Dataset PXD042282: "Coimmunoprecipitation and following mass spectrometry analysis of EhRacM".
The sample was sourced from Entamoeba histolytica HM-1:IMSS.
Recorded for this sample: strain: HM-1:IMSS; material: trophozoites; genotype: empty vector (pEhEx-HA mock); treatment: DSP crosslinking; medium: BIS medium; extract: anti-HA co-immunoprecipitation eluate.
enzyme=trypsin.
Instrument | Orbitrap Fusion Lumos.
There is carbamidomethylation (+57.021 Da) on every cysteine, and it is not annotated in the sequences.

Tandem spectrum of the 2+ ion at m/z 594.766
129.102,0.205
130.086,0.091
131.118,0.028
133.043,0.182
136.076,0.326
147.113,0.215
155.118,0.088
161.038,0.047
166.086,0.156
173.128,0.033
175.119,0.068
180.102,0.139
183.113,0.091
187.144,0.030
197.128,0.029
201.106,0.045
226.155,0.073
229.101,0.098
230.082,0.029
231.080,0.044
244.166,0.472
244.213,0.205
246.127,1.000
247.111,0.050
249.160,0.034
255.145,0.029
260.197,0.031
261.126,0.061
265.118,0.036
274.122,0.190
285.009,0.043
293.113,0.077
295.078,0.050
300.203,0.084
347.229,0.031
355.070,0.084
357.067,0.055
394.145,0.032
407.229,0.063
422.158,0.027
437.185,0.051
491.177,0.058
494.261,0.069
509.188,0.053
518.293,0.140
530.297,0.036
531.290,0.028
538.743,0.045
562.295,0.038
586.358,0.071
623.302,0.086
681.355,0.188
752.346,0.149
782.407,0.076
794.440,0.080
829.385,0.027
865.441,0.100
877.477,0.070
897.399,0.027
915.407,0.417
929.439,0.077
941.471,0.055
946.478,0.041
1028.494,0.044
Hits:
- CLYEESYPK: 99%
Mods: only the fixed ones
Molecular formula: C53H77N11O18S
Bonds covered: 8 of 8
Source protein: N-acetylmuraminidase (EHI_014400, C4LXS4)
Protein positions: 31-39
Protein's organism: Entamoeba histolytica
Neutral mass: 1187.517 Da
Annotated peaks: y1+ (147.113); y2+ (244.166); y3+ (407.229); y4+ (494.261); y5+ (623.302); y6+ (752.346); y7+ (915.407); y8+ (1028.494); b2+ (274.122); b3+ (437.185); y1-H2O+ (129.102); y1-NH3+ (130.086); y2-H2O+ (226.155); y7-H2O+ (897.399); a1+ (133.043); a2+ (246.127); YE-CO internal (265.118); YE internal (293.113); YEE internal (422.158); YEES internal (509.188); imm Y (136.076)
Probably mixed in: IM(+15.99)M(+15.99)TYGGGSIK, 2+, precursor 595.28. Ions: y2+ (260.197); b2+ (261.126); y3+ (347.229); y6+ (518.293); y7+ (681.355); y8+ (782.407); y9+ (929.439)